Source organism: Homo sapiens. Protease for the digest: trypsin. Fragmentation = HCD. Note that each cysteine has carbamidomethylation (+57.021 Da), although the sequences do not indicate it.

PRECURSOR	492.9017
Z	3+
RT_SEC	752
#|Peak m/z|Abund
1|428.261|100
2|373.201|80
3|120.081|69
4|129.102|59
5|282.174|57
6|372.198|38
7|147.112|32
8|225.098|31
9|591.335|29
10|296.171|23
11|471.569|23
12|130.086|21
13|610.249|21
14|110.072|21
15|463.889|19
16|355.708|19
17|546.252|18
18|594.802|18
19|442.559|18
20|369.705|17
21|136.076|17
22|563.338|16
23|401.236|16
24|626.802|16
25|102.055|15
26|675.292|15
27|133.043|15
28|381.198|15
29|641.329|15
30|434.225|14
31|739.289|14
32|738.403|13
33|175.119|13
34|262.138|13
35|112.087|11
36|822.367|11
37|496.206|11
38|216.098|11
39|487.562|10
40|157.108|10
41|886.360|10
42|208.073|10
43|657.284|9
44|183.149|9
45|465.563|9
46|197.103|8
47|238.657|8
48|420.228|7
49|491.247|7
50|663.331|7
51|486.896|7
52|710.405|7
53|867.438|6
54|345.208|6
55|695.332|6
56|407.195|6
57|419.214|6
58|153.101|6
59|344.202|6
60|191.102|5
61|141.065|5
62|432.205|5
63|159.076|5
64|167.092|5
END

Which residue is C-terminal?
Lysine, symbol K.

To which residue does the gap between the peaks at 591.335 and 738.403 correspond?
Peak-to-peak difference 147.068; matches phenylalanine (F), residue mass 147.068.

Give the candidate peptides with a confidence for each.
SHRPIFENSM[+15.9949]DK (very strong)

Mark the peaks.
ion	m/z
y1	147.112
y2	262.138
y4	496.206
y5	610.249
y6	739.289
y7	886.360
y10^2	626.802
y11^2	695.332
y11^3	463.889
b2	225.098
b3	381.198
b3^2	191.102
b5	591.335
b5^2	296.171
b6	738.403
b6^2	369.705
b7	867.438
b7^2	434.225
b8^2	491.247
y1-H2O	129.102
y1-NH3	130.086
y4-CH4SO	432.205
y5-CH4SO	546.252
y6-CH4SO	675.292
y10-CH4SO^2	594.802
y11-CH4SO^2	663.331
b11-NH3^2	657.284
a2	197.103
a5	563.338
a6	710.405
precursor-CH4SO^3	471.569
precursor-H2O^3	486.896
immonium E	102.055
immonium H	110.072
immonium R-NH3	112.087
immonium F	120.081